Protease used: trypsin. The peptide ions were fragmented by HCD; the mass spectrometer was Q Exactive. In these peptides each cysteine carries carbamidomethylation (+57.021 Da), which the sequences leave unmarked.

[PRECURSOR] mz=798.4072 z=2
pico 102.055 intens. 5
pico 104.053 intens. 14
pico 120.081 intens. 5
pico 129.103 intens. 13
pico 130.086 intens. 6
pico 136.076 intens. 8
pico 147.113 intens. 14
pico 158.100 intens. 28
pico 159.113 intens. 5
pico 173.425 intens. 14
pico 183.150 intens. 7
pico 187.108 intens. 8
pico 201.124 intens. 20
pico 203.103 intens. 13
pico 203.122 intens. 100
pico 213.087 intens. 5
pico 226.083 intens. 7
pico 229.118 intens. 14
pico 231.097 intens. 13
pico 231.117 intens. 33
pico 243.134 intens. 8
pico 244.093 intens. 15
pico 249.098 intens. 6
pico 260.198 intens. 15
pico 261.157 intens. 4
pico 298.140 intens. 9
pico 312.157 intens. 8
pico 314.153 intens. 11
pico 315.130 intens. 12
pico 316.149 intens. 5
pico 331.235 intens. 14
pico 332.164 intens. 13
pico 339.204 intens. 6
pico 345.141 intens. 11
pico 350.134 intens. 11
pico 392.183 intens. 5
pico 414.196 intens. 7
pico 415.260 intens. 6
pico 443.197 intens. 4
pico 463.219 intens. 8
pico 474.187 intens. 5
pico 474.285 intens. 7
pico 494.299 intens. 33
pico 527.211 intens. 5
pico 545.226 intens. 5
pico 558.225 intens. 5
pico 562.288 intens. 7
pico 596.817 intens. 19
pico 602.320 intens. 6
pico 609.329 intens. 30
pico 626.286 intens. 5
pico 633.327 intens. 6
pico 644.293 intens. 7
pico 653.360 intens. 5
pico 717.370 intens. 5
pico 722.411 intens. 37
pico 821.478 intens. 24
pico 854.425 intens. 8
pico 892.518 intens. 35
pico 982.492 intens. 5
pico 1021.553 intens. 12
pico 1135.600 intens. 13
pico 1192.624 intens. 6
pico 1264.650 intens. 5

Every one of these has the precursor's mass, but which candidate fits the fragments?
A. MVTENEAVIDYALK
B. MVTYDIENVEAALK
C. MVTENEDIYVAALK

Best fit: A
The b and y ion matches total 13 for A, 6 for B and 9 for C.

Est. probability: 99%
Fragment assignments:
Imm-E: 102.055
Imm-M: 104.053
y1-H2O: 129.103
y1-NH3: 130.086
Imm-Y: 136.076
y1: 147.113
int. VT: 201.124
int. TE-CO: 203.103
a2: 203.122
int. TE-H2O: 213.087
int. EN-H2O: 226.083
int. ID: 229.118
int. TE: 231.097
b2: 231.117
int. EN: 244.093
y2: 260.198
b3-H2O: 314.153
int. NEA: 315.130
y3: 331.235
b3: 332.164
int. TEN: 345.141
int. DYA: 350.134
int. IDY: 392.183
int. NEAV: 414.196
b4-H2O: 443.197
int. IDYA: 463.219
int. TENE: 474.187
y4: 494.299
b5-NH3: 558.225
y5: 609.329
y6: 722.411
y7: 821.478
y8: 892.518
y9: 1021.553
y10: 1135.600
y11: 1264.650